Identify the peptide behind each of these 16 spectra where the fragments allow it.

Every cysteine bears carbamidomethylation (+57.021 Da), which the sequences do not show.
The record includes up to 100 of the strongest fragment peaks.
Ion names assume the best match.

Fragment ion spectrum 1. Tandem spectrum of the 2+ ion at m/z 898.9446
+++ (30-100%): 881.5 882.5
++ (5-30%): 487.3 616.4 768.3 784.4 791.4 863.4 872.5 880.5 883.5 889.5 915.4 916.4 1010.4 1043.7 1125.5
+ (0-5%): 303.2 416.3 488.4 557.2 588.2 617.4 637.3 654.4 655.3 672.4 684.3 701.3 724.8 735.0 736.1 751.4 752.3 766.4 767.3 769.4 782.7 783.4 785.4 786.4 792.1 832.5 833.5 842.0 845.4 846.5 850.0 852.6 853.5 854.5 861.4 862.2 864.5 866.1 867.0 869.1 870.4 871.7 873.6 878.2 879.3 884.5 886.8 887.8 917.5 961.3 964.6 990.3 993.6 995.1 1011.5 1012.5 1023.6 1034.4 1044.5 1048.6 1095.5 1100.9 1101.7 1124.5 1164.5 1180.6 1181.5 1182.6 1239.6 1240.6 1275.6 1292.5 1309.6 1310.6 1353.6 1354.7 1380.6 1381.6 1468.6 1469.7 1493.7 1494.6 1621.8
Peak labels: -
Shortlist: no peptide assigned

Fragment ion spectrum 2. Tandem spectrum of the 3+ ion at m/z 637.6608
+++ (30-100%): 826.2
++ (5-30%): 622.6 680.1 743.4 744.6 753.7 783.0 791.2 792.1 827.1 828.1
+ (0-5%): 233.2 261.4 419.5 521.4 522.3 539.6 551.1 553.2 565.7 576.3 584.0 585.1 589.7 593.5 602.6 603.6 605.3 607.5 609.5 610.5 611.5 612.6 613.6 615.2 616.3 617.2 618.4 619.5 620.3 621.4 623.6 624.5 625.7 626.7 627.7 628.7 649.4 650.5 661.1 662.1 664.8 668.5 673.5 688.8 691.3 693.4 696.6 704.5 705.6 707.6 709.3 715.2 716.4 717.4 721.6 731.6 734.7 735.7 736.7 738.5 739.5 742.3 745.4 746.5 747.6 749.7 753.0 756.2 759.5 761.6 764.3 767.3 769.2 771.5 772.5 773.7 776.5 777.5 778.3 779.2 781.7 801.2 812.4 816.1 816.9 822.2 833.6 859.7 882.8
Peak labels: -
Shortlist: unknown

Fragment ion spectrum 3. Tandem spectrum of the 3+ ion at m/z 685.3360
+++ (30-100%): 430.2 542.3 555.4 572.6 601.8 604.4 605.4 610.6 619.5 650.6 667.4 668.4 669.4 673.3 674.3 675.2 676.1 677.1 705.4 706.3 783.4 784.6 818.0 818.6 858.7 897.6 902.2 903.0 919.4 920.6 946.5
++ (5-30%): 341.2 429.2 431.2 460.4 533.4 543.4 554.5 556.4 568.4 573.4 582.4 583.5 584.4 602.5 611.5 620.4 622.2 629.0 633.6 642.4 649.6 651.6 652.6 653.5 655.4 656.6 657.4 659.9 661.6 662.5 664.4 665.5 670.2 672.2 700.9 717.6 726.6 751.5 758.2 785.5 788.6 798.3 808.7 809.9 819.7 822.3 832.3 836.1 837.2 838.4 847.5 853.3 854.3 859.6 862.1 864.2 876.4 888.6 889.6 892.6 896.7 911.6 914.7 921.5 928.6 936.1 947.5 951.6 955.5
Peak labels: -
Shortlist: no confident match

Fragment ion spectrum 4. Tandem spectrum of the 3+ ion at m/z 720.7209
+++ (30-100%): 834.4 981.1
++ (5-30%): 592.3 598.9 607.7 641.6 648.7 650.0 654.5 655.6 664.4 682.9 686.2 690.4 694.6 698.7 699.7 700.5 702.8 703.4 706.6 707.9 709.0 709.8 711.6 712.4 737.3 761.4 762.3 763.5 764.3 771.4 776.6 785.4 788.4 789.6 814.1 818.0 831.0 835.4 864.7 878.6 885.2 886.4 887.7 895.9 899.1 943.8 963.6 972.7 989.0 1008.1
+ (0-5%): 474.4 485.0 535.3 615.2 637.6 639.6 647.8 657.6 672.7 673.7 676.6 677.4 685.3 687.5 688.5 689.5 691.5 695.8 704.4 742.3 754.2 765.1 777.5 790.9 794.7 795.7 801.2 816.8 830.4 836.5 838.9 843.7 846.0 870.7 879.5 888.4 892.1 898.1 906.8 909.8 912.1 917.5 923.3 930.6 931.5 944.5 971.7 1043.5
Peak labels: -
Shortlist: none found

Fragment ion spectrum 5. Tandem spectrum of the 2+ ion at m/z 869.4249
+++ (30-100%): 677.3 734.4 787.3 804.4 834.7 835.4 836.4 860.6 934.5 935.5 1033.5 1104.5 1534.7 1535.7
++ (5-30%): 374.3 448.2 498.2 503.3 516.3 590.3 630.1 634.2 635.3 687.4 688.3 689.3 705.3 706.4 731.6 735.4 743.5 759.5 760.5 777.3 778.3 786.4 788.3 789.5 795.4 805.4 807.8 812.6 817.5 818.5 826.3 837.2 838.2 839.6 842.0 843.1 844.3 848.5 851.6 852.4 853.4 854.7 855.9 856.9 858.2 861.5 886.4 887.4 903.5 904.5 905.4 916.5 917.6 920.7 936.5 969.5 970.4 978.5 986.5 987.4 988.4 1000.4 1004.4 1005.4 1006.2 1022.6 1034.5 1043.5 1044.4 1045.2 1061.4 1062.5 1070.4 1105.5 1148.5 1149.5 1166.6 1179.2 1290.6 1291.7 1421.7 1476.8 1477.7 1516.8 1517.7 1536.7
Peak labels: -
Shortlist: not identified

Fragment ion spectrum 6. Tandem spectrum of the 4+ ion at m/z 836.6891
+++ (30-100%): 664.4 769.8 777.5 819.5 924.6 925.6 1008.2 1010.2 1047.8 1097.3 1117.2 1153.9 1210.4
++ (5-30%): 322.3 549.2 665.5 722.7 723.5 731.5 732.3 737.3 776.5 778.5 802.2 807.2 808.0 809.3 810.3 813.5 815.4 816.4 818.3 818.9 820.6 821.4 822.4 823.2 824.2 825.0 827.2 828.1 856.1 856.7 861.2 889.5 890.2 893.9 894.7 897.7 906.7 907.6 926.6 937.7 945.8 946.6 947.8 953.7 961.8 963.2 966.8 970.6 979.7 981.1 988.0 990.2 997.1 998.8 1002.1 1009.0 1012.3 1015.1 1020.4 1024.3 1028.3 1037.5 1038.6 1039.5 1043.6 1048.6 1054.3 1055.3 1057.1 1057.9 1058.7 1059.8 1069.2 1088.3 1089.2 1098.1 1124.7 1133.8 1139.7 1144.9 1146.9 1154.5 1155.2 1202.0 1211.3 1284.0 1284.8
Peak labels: -
Shortlist: no reliable match

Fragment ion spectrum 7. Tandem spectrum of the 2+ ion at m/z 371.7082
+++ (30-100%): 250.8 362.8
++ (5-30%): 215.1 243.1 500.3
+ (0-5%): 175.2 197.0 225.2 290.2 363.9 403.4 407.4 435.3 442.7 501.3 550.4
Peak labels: -
Shortlist: not identified

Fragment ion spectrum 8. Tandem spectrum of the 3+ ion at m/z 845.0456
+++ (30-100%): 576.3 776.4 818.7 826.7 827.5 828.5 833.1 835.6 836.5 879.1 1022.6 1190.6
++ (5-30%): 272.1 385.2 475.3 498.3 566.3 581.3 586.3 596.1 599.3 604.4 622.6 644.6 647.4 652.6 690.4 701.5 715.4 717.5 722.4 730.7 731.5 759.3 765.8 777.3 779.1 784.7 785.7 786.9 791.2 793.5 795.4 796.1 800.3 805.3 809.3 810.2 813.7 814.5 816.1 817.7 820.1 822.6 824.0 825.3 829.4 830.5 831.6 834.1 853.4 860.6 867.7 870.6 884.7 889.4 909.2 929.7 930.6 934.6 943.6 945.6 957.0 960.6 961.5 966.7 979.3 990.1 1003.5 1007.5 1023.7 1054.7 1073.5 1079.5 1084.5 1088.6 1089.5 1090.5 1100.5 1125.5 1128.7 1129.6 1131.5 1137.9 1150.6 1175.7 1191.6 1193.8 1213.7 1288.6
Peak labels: -
Shortlist: unknown

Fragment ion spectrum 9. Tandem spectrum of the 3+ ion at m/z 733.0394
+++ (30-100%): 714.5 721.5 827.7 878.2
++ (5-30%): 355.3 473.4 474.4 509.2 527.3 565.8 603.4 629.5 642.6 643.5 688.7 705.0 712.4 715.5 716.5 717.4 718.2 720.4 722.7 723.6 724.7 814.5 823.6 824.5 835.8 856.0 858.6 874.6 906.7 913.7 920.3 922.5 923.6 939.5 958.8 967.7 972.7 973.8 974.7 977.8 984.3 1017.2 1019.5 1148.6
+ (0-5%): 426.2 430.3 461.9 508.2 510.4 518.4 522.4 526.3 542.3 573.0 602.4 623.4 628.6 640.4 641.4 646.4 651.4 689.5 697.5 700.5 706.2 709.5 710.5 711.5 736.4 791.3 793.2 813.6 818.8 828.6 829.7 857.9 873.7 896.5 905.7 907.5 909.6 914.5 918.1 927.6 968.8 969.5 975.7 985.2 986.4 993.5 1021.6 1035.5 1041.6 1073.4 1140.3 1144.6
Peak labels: b5-NH3 or b9(2+) (527.3); b6 (641.4); y15(2+) (827.7); y8 (858.6); y16(2+) (878.2); y17(2+) (913.7); b8-H2O (922.5); b8-H2O+i (923.6); b18-H2O(2+) (967.7); y18(2+) (977.8); b19-H2O(2+) (1017.2); y11 (1144.6)
Shortlist: {"QDQATPLWIASQMGHTSVVK": "firm, 99%"}
Backbone bonds with an ion: 7 of 19
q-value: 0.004

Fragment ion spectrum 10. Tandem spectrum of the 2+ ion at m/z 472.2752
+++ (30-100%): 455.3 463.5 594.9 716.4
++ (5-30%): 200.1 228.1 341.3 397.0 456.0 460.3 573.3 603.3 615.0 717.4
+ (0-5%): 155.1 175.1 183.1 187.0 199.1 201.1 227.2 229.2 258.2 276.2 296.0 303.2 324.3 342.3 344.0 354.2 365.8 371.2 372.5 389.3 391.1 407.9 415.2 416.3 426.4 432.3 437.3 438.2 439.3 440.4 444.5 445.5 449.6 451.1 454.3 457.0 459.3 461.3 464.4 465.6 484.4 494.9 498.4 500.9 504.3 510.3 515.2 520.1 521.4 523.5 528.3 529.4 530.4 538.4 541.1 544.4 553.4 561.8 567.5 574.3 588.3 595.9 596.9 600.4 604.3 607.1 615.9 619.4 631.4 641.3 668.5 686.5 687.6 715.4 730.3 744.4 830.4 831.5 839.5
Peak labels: a2 (200.1); b2 (228.1); y2 (276.2); b3 (341.3); y3 (391.1); b4 (440.4); precursor-H2O(2+) (463.5); y4 (504.3); y5 (603.3); y5+i (604.3); b6 (668.5); y6 (716.4); y6+i (717.4)
Shortlist: {"NIIVIDEK": "good, 85%"}
Backbone bonds with an ion: 5 of 7
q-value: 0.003

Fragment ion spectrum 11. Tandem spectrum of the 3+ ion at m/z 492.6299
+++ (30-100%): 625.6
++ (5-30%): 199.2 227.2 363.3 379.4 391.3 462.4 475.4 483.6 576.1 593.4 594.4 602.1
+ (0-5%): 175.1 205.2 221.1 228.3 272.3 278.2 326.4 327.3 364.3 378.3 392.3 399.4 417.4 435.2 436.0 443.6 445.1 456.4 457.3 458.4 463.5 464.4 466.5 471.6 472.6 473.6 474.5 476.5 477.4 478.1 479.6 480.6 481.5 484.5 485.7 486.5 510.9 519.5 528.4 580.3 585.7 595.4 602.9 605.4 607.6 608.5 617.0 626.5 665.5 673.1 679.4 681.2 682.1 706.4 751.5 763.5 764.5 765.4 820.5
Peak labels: a2 (199.2); b2 (227.2); b3 (326.4); y3 (391.3); y3+i (392.3); b9(2+) (458.4); y9(2+) (462.4); y10(2+) (519.5); y11(2+) (576.1); y12(2+) (625.6); y13(2+) (682.1)
Shortlist: {"LIVLNAPHGAVMLK": "good, 95%"}
Backbone bonds with an ion: 7 of 13
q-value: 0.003

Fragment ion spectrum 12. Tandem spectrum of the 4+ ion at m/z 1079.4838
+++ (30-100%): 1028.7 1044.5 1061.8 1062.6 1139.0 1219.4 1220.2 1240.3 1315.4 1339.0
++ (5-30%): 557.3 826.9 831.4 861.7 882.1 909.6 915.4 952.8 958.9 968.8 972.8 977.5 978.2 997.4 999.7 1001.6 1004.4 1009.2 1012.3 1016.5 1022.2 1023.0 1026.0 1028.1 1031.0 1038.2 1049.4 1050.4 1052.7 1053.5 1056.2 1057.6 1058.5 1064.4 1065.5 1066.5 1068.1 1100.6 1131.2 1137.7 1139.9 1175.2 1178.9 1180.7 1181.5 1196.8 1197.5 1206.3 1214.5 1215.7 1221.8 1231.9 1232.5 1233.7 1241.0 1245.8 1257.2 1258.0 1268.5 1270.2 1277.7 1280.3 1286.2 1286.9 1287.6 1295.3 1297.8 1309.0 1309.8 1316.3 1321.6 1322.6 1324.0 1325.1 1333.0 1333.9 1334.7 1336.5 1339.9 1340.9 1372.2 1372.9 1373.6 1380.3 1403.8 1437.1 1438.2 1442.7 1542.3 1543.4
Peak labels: -
Shortlist: unidentified

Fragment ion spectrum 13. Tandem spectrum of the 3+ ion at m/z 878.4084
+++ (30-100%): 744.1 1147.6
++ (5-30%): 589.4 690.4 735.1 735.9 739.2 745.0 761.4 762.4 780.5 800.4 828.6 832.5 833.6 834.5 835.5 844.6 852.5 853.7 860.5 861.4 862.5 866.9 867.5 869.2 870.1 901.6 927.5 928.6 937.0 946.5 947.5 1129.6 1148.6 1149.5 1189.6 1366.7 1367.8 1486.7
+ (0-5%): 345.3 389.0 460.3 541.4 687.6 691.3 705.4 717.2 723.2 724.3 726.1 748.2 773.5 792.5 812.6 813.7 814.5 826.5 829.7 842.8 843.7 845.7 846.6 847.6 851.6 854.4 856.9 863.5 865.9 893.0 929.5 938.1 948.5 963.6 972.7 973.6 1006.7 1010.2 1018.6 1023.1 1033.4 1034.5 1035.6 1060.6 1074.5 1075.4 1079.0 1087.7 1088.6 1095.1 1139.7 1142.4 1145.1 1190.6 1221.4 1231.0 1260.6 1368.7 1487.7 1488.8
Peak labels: -
Shortlist: no peptide assigned

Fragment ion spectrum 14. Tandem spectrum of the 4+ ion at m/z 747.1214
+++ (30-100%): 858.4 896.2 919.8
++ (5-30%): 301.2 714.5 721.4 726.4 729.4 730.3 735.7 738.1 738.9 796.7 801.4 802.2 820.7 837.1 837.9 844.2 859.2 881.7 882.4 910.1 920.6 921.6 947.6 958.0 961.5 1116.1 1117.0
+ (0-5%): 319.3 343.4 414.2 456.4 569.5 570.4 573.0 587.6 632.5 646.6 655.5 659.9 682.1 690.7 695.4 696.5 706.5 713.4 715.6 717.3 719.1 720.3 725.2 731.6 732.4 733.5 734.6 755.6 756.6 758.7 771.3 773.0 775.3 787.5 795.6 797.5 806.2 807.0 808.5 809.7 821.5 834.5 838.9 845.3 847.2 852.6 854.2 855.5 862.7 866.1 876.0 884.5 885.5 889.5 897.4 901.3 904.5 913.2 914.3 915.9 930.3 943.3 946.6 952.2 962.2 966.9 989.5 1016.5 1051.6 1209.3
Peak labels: -
Shortlist: none found

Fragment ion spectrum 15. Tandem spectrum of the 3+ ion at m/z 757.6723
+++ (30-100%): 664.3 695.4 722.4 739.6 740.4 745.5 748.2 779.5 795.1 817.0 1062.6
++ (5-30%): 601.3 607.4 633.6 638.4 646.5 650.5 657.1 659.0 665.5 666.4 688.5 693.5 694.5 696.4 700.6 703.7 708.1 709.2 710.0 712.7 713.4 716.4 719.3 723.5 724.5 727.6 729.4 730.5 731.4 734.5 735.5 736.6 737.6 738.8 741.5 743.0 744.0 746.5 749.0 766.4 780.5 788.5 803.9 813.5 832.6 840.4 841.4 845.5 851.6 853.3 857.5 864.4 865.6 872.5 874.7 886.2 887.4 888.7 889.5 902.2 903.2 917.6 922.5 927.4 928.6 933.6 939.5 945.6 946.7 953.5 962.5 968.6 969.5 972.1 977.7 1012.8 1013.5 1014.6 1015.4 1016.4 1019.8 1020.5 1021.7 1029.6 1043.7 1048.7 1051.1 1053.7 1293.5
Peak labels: -
Shortlist: not identified

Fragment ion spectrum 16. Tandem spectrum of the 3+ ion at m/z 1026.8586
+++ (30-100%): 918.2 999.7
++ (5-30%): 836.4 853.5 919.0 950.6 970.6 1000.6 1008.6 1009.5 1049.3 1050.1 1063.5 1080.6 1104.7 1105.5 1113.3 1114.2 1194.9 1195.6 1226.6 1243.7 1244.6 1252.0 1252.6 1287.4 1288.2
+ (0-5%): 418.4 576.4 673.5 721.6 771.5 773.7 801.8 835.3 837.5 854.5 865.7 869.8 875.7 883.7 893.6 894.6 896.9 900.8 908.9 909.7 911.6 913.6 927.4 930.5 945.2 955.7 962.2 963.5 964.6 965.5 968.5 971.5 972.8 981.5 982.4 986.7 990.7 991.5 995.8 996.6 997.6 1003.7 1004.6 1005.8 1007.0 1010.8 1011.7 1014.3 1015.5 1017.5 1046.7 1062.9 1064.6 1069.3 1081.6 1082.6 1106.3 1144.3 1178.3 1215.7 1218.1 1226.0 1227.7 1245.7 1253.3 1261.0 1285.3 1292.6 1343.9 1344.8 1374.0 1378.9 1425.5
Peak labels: -
Shortlist: not identified

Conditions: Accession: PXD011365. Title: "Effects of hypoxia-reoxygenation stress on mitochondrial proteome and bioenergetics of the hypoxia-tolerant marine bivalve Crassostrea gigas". The sample under study is from Magallana gigas. Enzyme used for proteolysis: trypsin. Fragment masses are of low resolution, good to about 0.5 m/z.